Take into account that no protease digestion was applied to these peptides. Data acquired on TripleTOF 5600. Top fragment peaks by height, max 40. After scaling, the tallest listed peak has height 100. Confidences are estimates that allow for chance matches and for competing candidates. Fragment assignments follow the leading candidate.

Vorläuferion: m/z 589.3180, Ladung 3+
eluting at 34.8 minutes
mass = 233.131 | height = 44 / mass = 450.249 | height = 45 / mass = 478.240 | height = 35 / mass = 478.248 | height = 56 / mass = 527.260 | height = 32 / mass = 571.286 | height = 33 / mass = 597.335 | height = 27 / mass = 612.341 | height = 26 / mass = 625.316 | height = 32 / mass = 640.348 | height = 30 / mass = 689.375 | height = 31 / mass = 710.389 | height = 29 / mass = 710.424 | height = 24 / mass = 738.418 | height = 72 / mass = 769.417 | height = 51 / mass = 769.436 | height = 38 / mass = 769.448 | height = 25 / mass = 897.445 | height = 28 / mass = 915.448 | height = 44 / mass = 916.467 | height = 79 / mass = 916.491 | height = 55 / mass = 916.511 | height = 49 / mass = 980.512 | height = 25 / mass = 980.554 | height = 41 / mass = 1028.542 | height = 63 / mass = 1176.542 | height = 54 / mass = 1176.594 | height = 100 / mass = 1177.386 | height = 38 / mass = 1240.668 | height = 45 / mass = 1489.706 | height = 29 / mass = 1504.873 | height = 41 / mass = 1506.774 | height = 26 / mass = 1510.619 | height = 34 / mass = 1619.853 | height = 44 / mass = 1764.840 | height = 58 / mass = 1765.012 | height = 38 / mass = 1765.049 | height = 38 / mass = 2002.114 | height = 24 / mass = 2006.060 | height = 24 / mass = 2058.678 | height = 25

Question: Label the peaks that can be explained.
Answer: a(4) = 450.249; b(4) = 478.248; ELFH internal = 527.260; b(10)-NH3++ = 612.341; b(5) = 625.316; b(11)++ = 689.375; y(7)-H2O = 897.445; y(7) = 915.448; b(8) = 980.512; y(8) = 1028.542; b(10) = 1240.668; b(12) = 1506.774; b(13) = 1619.853

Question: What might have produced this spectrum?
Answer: SRPHFLIELFHELQ
Confidence: 0.99